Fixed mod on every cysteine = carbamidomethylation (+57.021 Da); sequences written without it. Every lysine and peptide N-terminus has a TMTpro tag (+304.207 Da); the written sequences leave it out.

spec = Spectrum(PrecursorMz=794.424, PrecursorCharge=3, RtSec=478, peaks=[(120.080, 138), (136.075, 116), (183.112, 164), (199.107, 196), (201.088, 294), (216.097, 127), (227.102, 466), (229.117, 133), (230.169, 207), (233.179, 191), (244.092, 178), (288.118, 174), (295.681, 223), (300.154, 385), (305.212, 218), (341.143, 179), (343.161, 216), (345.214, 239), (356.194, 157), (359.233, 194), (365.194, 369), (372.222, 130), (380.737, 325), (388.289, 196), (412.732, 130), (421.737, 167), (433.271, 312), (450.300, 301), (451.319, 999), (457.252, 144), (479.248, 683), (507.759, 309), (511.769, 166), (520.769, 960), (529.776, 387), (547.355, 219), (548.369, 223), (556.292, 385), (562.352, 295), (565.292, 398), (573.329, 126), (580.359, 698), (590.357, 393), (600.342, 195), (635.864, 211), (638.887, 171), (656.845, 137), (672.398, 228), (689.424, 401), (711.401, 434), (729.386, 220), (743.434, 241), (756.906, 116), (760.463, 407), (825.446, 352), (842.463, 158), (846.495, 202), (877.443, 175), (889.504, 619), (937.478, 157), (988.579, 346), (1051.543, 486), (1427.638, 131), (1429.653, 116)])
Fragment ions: y1 = 451.32, y2 = 580.36, y3 = 711.40, y4 = 825.45, y6 = 1051.54, b1 = 433.27, b2 = 590.36, b2(2+) = 295.68, b3 = 689.42, b3(2+) = 345.21, b4 = 760.46, b4(2+) = 380.74, b5 = 889.50, b6 = 988.58, b2-NH3 = 573.33, b3-NH3 = 672.40, b4-NH3 = 743.43, b4-NH3(2+) = 372.22, a2 = 562.35, internal PE-CO = 199.11, internal AE = 201.09, internal EN-CO = 216.10, internal PE = 227.10, internal EV = 229.12, internal EN = 244.09, internal VAE = 300.15, internal PEN = 341.14, internal LND = 343.16, intact tag = 305.21
Candidates, best first:
1. QR(cit)VAEVLNDPENMEK 90%
PTMs: citrullination on R2; Formula: C89[13C]14H171N23[15N]4O34S; Theoretical neutral mass: 2380.2554 Da; Cleavages seen: 11 of 14; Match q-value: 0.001; Protein match: Kinesin light chain 1 (KLC1, Q07866); Protein positions: 504-518; Species: Homo sapiens; Observed mass: 2380.250 Da; Residues the ladder does not order: L7-D9, P10-E11

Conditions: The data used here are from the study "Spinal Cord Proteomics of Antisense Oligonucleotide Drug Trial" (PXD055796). In terms of species, the sample is from Homo sapiens. Sample details: run type: fraction series; material: spinal cord tissue; extract: high-pH reversed-phase peptide fraction; fraction: 55. The sample was digested using trypsin. Acquired on Orbitrap Astral with HCD.